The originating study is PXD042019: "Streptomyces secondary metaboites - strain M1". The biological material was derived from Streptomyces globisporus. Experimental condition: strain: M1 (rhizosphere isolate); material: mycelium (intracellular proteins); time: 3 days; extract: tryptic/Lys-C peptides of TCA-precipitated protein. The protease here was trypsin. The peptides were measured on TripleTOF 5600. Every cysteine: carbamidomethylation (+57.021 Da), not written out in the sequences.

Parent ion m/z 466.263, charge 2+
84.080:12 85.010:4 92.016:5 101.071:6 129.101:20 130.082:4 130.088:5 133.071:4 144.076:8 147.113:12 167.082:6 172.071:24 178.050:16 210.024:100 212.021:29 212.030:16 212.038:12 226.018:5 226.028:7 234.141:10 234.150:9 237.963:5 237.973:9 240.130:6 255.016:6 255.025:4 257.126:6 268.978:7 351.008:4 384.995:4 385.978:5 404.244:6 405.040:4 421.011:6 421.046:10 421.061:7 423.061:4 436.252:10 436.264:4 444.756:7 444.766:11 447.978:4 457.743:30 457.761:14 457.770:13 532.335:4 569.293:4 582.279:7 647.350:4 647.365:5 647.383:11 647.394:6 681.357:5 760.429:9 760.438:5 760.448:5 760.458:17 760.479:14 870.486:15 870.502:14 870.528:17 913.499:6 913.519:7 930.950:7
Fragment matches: 84.08 [immonium K-NH3] | 101.07 [immonium Q] | 129.10 [y1-H2O] | 130.09 [y1-NH3] | 144.08 [a1] | 147.11 [y1] | 172.07 [b1] | 234.14 [y2] | 404.24 [y4] | 457.74 [parent-NH3^2+] | 532.34 [y5] | 582.28 [b5-NH3] | 647.37 [y6] | 681.36 [b6-NH3] | 760.46 [y7]
Putative peptide: (+43.01)-QLDKAVSK, 0.90
Calculated mass: 930.5134 Da; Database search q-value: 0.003; Protein: Small ribosomal subunit protein bS20 (rpsT, A0ABM9GV74); Protein positions: 57-64; Precursor neutral mass: 930.511 Da; Residues whose order the peaks leave open: A5-V6